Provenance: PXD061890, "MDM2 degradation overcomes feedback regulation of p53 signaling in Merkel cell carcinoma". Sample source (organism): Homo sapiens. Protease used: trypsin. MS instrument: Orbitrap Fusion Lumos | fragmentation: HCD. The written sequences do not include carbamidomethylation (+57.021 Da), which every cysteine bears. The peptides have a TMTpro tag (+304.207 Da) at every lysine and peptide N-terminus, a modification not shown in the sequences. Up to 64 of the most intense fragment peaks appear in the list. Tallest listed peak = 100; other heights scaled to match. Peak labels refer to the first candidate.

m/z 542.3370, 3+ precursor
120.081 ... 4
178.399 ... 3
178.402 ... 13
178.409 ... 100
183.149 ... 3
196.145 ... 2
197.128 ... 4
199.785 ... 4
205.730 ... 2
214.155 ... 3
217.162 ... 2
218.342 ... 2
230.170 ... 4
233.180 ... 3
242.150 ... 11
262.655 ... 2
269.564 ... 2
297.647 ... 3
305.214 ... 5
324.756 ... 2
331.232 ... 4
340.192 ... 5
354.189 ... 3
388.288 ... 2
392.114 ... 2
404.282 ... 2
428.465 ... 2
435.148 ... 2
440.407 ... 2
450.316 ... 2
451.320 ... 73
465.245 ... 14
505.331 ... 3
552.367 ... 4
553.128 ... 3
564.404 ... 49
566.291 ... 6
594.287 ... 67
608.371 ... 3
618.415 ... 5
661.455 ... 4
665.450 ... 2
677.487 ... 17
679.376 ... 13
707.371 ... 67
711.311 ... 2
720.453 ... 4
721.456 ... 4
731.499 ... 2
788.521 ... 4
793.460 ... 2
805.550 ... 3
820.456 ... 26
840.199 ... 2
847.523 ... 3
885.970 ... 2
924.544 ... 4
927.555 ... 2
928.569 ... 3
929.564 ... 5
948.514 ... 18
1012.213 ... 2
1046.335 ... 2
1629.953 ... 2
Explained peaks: y1 (451.320) | y2 (564.404) | y3 (677.487) | y4 (805.550) | b1 (465.245) | b2 (594.287) | b3 (707.371) | b4 (820.456) | b5 (948.514) | y4-17 (788.521) | a2 (566.291) | a3 (679.376) | LQ-28 internal (214.155) | LQ internal (242.150) | tag ion (305.214)
Peptide matches:
1. CEILQLLK (0.99)
PTMs: only the fixed ones
Formula: C61[13C]14H131N13[15N]4O19S
Calculated mass: 1623.9879 Da
Share of listed intensity explained: 61%
Cleavages seen: 7 of 7
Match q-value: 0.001
Protein: Serine-protein kinase ATM (ATM, Q13315)
Location: 1821-1828
Precursor neutral mass: 1623.989 Da
Order taken from the database: none